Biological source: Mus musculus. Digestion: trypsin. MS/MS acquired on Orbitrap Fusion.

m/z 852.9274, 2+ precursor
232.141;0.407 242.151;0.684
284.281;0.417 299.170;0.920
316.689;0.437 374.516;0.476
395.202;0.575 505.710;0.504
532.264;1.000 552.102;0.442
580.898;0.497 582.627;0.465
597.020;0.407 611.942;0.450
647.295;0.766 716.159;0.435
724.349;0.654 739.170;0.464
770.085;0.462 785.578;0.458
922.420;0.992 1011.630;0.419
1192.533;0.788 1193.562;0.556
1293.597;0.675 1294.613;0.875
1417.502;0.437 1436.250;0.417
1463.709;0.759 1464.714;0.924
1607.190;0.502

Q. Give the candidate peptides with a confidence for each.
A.
1) IQGLTGNVQFDHYGR: 99%

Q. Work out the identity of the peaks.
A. y4 = 532.264 | y7 = 922.420 | y13 isotope = 1464.714 | b3 = 299.170 | y5 = 647.295 | y13 = 1463.709 | b2 = 242.151 | y11 = 1293.597 | y3 = 395.202 | y2 = 232.141